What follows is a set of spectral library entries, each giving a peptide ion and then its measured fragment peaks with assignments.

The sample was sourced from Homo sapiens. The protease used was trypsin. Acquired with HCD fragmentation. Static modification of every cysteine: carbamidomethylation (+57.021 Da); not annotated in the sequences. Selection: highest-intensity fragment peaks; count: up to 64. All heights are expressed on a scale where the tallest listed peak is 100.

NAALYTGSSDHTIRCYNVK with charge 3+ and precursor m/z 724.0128
157.134: 7
158.092: 30 <a2>
169.061: 12 <b2-NH3>
171.113: 9
186.087: 76 <b2>
198.088: 9
229.129: 15 <a3>
239.114: 6 <b3-H2O>
240.098: 14 <b3-NH3>
246.182: 6 <y2>
249.160: 6
257.124: 88 <b3>
294.181: 6
360.226: 7 <y3>
370.208: 19 <b4>
388.219: 8
422.242: 9
521.310: 8
533.272: 5 <b5>
595.812: 17 <y9^2>
617.825: 6
646.280: 5
683.321: 7 <y5>
696.316: 5
696.827: 9
697.314: 6
740.349: 6 <y12^2>
746.339: 6
759.858: 5 <y13-H2O^2>
760.354: 8 <b8-H2O>
764.437: 12
768.865: 51 <y13^2>
778.326: 12
807.586: 5
810.392: 10 <y14-H2O^2>
810.880: 13 <y14-NH3^2>
819.389: 80 <y14^2>
827.867: 11
834.879: 8
839.412: 13 <y6>
870.410: 7
879.458: 26
883.910: 5
884.403: 10
891.915: 17 <y15-H2O^2>
900.921: 100 <y15^2>
945.442: 5
948.457: 9 <y16-H2O^2>
952.505: 8 <y7>
957.461: 52 <y16^2>
962.433: 7 <b10-H2O>
983.981: 8 <y17-H2O^2>
992.982: 42 <y17^2>
1033.501: 8
1053.560: 12 <y8>
1054.546: 6
1064.534: 22
1135.567: 6
1190.606: 20 <y9>
1206.543: 9
1234.643: 7
1392.646: 6
1536.726: 7 <y13>
1637.765: 5 <y14>
Certainty: probable, 90%

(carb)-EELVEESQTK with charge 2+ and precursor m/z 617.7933
129.102: 7 <y1-H2O>
130.086: 3 <y1-NH3>
145.061: 27 <a1>
147.113: 7 <y1>
173.056: 100 <b1>
175.119: 10
183.113: 3
185.165: 7 <int. LV-CO>
197.128: 8
200.139: 11
201.123: 4 <int. VE-CO>
213.160: 3 <int. LV>
215.139: 5 <int. EL-CO>
216.098: 7 <int. SQ>
229.118: 8 <int. VE>
230.149: 4 <y2-H2O>
231.098: 6 <int. EE-CO>
241.082: 6 <int. EE-H2O>
243.134: 6 <int. EL>
248.160: 16 <y2>
259.092: 17 <int. EE>
284.088: 4 <b2-H2O>
296.197: 5
302.098: 77 <b2>
317.145: 3 <int. SQT>
327.130: 6 <int. ESQ-H2O>
328.113: 3
335.150: 3
341.181: 4
342.202: 3 <int. ELV>
345.140: 3 <int. ESQ>
358.162: 5 <int. VEE>
358.209: 7 <y3-H2O>
359.193: 9 <y3-NH3>
376.219: 6 <y3>
387.187: 11 <a3>
410.203: 3
415.182: 30 <b3>
445.239: 7 <y4-H2O>
456.174: 3
463.251: 28 <y4>
474.181: 3 <int. EESQ>
514.250: 5 <b4>
556.273: 3
557.220: 4
562.276: 4
574.283: 9 <y5-H2O>
575.230: 3
592.293: 21 <y5>
600.350: 3
685.314: 5
693.315: 4
703.325: 21 <y6-H2O>
721.336: 61 <y6>
764.353: 8
802.395: 12 <y7-H2O>
820.404: 49 <y7>
879.382: 10
915.475: 5 <y8-H2O>
933.489: 15 <y8>
990.418: 3
1007.438: 12
1044.518: 6 <y9-H2O>
1062.530: 8 <y9>
Certainty: confident, 99%